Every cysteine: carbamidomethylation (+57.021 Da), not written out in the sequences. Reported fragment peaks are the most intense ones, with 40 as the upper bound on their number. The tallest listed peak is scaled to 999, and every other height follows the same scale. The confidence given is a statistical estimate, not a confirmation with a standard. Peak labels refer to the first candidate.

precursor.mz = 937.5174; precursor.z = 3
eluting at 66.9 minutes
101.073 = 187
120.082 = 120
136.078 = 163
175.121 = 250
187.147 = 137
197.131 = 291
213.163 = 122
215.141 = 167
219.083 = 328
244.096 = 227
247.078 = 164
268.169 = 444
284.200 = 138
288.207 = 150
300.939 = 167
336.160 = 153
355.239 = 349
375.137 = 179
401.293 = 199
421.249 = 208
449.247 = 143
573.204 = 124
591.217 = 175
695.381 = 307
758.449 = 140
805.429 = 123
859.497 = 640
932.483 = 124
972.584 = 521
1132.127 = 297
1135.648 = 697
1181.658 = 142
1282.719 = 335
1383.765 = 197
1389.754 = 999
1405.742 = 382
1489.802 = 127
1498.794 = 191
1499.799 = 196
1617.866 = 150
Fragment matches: {"y1": 175.121, "y11": 1389.754, "y11 2+": 695.381, "y13": 1617.866, "y20 2+": 1181.658, "b2": 215.141, "b4": 449.247, "b2-H2O": 197.131, "b3-H2O": 268.169, "a2": 187.147, "a4": 421.249, "int. TAY": 336.160, "Imm-Q": 101.073, "Imm-F": 120.082, "Imm-Y": 136.078}
First choice: LTAYVGSIQFIEVPFTEIQEEIKR
Chance of being right: 0.60
Observed mass: 2809.530 Da
Probably mixed in: DMQDTFYITEEVLLR (2+), giving b2 247.078, y2 288.207, b3 375.137, y3 401.293, b5 591.217, y6 758.449, y7 859.497, y8 972.584, y9 1135.648, y10 1282.719, y11 1383.765, y12 1498.794

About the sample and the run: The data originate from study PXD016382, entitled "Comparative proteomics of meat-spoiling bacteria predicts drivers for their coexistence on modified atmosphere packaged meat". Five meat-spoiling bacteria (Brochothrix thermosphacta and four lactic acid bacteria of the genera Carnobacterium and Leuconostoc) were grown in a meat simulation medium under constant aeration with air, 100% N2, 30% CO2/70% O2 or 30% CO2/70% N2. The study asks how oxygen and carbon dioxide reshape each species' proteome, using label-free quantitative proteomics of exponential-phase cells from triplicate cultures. Experimental condition: material: bacterial cells; medium: meat simulation medium; time: exponential growth phase. Digestion protease: trypsin. The instrument was Q Exactive HF-X, and the fragmentation method was HCD.